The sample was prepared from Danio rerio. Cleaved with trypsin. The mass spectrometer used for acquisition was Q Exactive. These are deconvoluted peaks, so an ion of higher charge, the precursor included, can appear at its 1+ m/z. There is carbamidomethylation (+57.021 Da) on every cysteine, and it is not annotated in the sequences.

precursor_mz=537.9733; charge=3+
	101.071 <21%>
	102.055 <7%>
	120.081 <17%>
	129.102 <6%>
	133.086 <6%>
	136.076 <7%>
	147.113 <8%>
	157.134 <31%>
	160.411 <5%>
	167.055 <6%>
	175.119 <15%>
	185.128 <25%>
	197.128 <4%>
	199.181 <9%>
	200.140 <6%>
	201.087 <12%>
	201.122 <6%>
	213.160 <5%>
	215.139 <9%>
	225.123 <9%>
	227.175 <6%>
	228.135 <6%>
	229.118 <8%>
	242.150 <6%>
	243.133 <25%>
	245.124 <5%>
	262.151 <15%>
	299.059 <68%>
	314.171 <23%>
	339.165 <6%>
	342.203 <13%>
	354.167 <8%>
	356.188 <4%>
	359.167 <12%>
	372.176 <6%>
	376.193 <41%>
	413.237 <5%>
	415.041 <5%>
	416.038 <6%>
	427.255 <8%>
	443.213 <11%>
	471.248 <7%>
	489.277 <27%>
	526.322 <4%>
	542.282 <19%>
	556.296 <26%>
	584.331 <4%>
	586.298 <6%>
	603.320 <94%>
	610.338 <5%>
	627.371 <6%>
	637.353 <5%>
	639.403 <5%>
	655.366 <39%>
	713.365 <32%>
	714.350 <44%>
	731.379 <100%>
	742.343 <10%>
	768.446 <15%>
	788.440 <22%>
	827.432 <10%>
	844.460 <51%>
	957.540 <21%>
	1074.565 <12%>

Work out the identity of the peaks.
y1 = 175.119, y2 = 262.151, y3 = 376.193, y4 = 489.277, y5 = 603.320, y6 = 731.379, y7 = 844.460, y8 = 957.540, b2 = 185.128, b3 = 314.171, b4 = 427.255, b5 = 556.296, b6 = 655.366, b7 = 768.446, y2-NH3 = 245.124, y3-NH3 = 359.167, y5-NH3 = 586.298, y6-H2O = 713.365, y6-NH3 = 714.350, y7-NH3 = 827.432, y10-H2O 2+ = 584.331, b6-H2O = 637.353, a2 = 157.134, a6 = 627.371, LL-CO internal = 199.181, NL-CO internal = 200.140, AE internal = 201.087, EV-CO internal = 201.122, VL internal = 213.160, EL-CO internal = 215.139, EL-H2O internal = 225.123, LL internal = 227.175, NL internal = 228.135, EV internal = 229.118, LQ internal = 242.150, EL internal = 243.133, LEV internal = 342.203, ELE-H2O internal = 354.167, ELE internal = 372.176, AELE internal = 443.213, ELEV internal = 471.248, Q immonium = 101.071, E immonium = 102.055

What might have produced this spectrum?
LAELEVLLQNLNSR (confidence 0.99)

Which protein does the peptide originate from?
SUN domain-containing protein 1 (sun1b, E7EZV6), residues 638 to 651.

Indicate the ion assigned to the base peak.
m/z 731.379 corresponds to y6, i.e. the last 6 residues (QNLNSR), charge 1+.